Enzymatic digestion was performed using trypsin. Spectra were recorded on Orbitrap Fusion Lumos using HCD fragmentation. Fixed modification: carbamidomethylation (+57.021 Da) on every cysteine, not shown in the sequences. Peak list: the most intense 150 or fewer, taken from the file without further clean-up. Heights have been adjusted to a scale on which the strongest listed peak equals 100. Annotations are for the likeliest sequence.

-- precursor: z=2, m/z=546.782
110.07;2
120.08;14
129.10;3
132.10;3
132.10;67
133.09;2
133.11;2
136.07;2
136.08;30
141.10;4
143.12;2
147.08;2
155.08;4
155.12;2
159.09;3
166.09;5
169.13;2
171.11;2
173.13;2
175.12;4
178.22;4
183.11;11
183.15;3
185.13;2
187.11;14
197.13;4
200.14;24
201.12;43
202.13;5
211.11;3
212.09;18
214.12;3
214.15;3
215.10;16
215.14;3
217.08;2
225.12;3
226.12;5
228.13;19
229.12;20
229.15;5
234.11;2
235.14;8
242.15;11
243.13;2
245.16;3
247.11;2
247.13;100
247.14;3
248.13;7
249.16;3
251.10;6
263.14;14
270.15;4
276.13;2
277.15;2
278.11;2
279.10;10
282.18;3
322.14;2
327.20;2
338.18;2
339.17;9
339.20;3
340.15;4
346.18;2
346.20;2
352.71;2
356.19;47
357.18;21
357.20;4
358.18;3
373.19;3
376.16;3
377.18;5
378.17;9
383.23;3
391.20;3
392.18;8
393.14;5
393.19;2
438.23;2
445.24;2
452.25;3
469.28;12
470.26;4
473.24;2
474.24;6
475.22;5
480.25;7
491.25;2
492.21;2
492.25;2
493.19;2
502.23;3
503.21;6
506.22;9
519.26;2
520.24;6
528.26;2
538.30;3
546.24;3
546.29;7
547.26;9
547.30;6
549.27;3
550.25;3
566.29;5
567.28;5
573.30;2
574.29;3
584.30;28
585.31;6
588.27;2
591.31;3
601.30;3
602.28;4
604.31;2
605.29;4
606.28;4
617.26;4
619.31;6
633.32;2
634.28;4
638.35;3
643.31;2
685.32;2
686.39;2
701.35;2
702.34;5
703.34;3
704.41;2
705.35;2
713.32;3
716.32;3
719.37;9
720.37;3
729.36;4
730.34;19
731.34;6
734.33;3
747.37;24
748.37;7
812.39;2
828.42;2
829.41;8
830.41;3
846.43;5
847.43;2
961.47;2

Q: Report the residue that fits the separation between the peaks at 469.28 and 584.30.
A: Measured gap 115.02 versus residue mass 115.03: a match to aspartate (D).

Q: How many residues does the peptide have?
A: 9 residues long.

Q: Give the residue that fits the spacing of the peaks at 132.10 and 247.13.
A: With a residue mass of 115.03, aspartate (D) matches the gap of 115.03.

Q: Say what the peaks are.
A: 132.10 (y1); 133.11 (y1 isotope); 136.08 (Y immonium); 187.11 (int VD-CO); 200.14 (a2); 211.11 (b2-NH3); 214.15 (int LQ-CO); 215.10 (int VD); 228.13 (b2); 229.12 (y2-H2O); 235.14 (int YV-CO); 242.15 (int LQ); 247.13 (y2); 248.13 (y2 isotope); 251.10 (int DY-CO); 263.14 (int YV); 279.10 (int DY); 338.18 (b3-H2O); 339.17 (b3-NH3); 346.20 (y3); 356.19 (b3); 357.18 (int QLD); 357.20 (b3 isotope); 358.18 (int QLD isotope); 378.17 (int DYV); 392.18 (int LDY); 393.19 (int LDY isotope); 452.25 (b4-NH3); 469.28 (b4); 470.26 (int LQLD); 491.25 (y4-H2O); 493.19 (int DYVD); 520.24 (int QLDY); 566.29 (b5-H2O); 567.28 (b5-NH3); 584.30 (b5); 585.31 (b5 isotope); 606.28 (y5-H2O); 719.37 (a6); 720.37 (a6 isotope); 729.36 (b6-H2O); 730.34 (b6-NH3); 731.34 (b6-NH3 isotope); 747.37 (b6); 748.37 (b6 isotope); 828.42 (b7-H2O); 829.41 (b7-NH3); 830.41 (b7-NH3 isotope); 846.43 (b7); 847.43 (b7 isotope); 961.47 (b8)

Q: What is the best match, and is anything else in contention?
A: NLQLDYVDL
Assignment confidence: almost certain

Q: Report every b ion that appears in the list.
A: b2, b3, b4, b5, b6, b7 and b8.